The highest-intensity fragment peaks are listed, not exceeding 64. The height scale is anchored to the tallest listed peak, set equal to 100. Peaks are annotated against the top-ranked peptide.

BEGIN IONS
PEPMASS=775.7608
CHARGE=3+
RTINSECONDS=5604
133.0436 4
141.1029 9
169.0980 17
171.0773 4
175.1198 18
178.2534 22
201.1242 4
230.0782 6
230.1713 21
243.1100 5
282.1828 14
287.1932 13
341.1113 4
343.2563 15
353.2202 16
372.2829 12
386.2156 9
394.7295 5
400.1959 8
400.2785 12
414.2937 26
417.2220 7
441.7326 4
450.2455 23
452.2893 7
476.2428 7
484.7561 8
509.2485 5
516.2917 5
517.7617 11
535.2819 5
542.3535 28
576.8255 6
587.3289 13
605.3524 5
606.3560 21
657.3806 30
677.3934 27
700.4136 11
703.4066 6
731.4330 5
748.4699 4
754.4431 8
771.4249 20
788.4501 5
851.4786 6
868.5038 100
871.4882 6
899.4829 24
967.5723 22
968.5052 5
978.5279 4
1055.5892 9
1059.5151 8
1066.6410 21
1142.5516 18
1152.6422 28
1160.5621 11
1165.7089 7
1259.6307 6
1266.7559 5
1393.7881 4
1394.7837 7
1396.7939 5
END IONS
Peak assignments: C(cam) immonium at 133.0436, internal-PA-CO at 141.1029, internal-PA at 169.0980, y1 at 175.1198, internal-TV at 201.1242, internal-DN at 230.0782, cleaved tag at 230.1713, internal-NQ at 243.1100, internal-PAL at 282.1828, b1 at 343.2563, internal-PALA at 353.2202, y3-NH3 at 400.1959, b2 at 414.2937, y3 at 417.2220, internal-PALAV at 452.2893, y4 at 516.2917, b3 at 542.3535, y5 at 587.3289, b4 at 657.3806, y6 at 700.4136, b5 at 771.4249, y8-NH3 at 851.4786, y8 at 868.5038, a6 at 871.4882, b6 at 899.4829, y9 at 967.5723, b7 at 1059.5151, y10 at 1066.6410, b8-H2O at 1142.5516, b8 at 1160.5621, y11 at 1165.7089, b9 at 1259.6307, y12 at 1266.7559
Putative IDs:
1. [TMT6plex]-LAQDNQC[Carbamidomethyl]TVVVPALAVNQR [firm, 99%]
Molecular formula: C96[13C]4H170N29[15N]O31S
Theoretical neutral mass: 2324.2474 Da
Precursor mass error: +5.7 ppm
Intensity explained: 64%
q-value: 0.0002
Protein's organism: Desulfitobacterium hafniense
Observed mass: 2324.261 Da
Order not fixed by the main ion series: P12-A13, N17-Q18

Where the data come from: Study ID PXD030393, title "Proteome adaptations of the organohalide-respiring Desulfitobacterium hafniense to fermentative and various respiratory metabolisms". The specimen is from Desulfitobacterium hafniense DCB-2. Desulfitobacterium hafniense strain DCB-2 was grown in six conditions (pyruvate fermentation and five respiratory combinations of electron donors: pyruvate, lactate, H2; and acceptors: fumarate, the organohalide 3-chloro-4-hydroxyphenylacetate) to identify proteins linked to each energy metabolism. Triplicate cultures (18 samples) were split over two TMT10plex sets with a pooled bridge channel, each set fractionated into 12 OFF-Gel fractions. Recorded for this sample: strain: DCB-2; material: cells; extract: OFF-Gel peptide fraction; fraction: 07. The enzyme used for digestion was trypsin. For these measurements the instrument was Orbitrap Fusion Lumos and fragmentation was done by HCD.